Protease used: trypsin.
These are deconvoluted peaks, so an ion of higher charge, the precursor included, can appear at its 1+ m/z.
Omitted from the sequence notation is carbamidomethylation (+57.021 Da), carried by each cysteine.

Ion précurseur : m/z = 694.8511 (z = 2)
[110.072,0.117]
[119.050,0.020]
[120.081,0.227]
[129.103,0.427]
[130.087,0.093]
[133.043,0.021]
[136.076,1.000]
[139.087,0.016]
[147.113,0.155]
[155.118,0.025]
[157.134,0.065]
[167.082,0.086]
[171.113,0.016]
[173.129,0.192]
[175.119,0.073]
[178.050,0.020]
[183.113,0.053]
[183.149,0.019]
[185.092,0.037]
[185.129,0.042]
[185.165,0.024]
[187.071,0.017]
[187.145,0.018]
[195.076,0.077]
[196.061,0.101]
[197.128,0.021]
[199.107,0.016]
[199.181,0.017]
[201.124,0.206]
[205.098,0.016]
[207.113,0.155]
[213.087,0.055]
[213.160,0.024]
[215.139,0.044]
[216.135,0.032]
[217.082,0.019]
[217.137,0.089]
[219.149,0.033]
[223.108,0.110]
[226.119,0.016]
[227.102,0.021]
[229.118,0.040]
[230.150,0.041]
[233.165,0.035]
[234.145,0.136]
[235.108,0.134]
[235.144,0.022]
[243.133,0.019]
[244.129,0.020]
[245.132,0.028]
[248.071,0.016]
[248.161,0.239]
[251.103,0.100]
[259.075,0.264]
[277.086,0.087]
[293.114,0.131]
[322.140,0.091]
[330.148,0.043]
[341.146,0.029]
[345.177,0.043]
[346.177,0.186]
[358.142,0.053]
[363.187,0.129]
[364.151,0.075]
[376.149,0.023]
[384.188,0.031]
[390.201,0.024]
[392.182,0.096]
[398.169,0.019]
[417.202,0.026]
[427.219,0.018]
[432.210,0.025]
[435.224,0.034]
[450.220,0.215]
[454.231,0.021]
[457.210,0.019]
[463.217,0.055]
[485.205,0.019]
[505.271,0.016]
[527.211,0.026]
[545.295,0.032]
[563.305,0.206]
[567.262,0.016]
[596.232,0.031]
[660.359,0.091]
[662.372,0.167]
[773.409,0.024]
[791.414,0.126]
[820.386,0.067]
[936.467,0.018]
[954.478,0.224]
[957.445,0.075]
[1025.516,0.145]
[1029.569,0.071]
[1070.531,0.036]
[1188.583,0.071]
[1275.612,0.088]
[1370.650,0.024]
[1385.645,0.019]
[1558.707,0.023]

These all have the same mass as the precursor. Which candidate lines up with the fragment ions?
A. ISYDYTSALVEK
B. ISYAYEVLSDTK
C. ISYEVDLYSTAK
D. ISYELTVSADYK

Choice B, ISYAYEVLSDTK. Matched b and y ions: 5 for A, 13 for B, 5 for C and 5 for D.

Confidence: secure, 99%
Assigned peaks: [(136.076, "immonium Y"), (129.103, "y1-H2O"), (248.161, "y2"), (954.478, "y8"), (450.220, "y4"), (201.124, "b2"), (563.305, "y5"), (173.129, "a2"), (346.177, "b3-H2O"), (662.372, "y6"), (147.113, "y1"), (207.113, "internal-YA-CO"), (1025.516, "y9"), (235.108, "internal-YA"), (293.114, "internal-YE"), (363.187, "y3"), (791.414, "y7"), (223.108, "internal-SY-CO"), (251.103, "internal-SY"), (392.182, "internal-YEV"), (130.087, "y1-NH3"), (322.140, "internal-SYA"), (1275.612, "y11"), (364.151, "internal-AYE"), (1188.583, "y10"), (463.217, "internal-AYEV"), (183.113, "b2-H2O"), (345.177, "y3-H2O"), (230.150, "y2-H2O"), (229.118, "internal-EV"), (435.224, "b4"), (545.295, "y5-H2O"), (527.211, "internal-YAYE"), (432.210, "y4-H2O"), (213.160, "internal-VL"), (773.409, "y7-H2O"), (185.165, "internal-VL-CO"), (398.169, "internal-YAY"), (217.082, "internal-DT"), (485.205, "internal-SYAY"), (936.467, "y8-H2O")]